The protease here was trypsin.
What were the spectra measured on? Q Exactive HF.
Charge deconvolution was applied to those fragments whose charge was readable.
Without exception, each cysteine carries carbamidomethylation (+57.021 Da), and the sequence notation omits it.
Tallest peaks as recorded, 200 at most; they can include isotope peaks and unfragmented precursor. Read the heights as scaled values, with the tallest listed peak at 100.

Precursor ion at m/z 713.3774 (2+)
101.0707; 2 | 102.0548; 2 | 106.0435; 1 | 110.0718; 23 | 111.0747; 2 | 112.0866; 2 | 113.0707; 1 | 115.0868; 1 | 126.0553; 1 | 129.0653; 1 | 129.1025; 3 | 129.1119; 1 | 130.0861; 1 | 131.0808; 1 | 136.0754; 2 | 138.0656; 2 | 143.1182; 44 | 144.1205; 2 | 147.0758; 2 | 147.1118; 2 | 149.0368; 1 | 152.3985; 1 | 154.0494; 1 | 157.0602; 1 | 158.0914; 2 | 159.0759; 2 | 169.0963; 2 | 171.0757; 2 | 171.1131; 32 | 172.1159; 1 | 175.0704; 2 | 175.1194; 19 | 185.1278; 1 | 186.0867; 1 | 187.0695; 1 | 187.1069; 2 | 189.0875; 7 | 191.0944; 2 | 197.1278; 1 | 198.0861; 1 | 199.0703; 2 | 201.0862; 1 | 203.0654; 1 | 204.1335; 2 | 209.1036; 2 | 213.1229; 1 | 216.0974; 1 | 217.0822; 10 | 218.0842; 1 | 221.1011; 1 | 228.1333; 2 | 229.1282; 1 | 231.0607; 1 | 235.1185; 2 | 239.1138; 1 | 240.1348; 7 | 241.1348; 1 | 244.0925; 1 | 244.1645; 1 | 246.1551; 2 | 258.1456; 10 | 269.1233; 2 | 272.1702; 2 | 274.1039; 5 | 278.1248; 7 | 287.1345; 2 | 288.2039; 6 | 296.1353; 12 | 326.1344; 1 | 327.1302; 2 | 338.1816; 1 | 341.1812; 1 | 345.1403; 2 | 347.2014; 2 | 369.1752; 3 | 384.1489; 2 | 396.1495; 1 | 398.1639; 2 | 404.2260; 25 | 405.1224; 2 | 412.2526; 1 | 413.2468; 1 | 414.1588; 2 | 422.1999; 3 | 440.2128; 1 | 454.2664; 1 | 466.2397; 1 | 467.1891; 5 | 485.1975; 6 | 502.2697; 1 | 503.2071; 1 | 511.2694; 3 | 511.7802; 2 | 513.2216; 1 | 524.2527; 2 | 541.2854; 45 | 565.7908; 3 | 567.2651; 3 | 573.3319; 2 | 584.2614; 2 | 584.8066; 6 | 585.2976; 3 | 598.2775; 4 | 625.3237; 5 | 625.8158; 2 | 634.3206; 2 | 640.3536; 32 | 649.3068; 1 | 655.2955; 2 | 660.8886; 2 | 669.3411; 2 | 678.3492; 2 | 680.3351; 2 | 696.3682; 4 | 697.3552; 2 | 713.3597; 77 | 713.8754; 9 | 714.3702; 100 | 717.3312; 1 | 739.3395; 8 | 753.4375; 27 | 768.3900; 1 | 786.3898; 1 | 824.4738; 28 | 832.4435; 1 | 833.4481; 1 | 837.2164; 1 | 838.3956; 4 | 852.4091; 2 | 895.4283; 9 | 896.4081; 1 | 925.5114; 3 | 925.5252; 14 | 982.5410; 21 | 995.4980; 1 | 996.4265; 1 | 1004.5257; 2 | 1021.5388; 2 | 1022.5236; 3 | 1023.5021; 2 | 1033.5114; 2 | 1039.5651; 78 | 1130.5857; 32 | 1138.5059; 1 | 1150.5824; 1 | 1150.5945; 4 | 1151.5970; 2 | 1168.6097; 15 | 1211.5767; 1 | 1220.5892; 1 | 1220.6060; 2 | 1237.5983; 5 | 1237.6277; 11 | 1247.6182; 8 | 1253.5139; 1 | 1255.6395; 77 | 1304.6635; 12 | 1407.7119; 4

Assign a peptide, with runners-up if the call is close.
AVSEGGTALVHGTAR (0.99)

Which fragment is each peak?
imm. E = 102.0548, imm. H = 110.0718, imm. H+i = 111.0747, imm. R-NH3 = 112.0866, int. GT-CO = 131.0808, a2 = 143.1182, a2+i = 144.1205, y1-NH3 = 158.0914, int. GT = 159.0759, int. VS-H2O = 169.0963, b2 = 171.1131, b2+i = 172.1159, y1 = 175.1194, int. AL = 185.1278, int. EG = 187.0695, int. VS = 187.1069, int. SE-CO = 189.0875, int. GGT-H2O = 198.0861, int. SE-H2O = 199.0703, int. GGT = 216.0974, int. SE = 217.0822, int. SE+i = 218.0842, y2-NH3 = 229.1282, b3-H2O = 240.1348, int. EGG = 244.0925, y2 = 246.1551, b3 = 258.1456, int. SEG = 274.1039, int. HGT-H2O = 278.1248, int. GGTA = 287.1345, int. HGT = 296.1353, int. EGGT = 345.1403, y3 = 347.2014, b4-H2O = 369.1752, y4 = 404.2260, y5-NH3 = 524.2527, y5 = 541.2854, y12^2 = 584.8066, y6 = 640.3536, y14-NH3^2 = 669.3411, y7 = 753.4375, b9-H2O = 768.3900, y8 = 824.4738, y9 = 925.5252, y10 = 982.5410, b11-H2O = 1004.5257, b11 = 1022.5236, y11 = 1039.5651, y12-H2O = 1150.5945, y12-H2O+i = 1151.5970, y12 = 1168.6097, y13-H2O = 1237.6277, y13 = 1255.6395

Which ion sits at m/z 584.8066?
It is y12^2 at m/z 584.8066: the last 12 residues (EGGTALVHGTAR), charge 2+.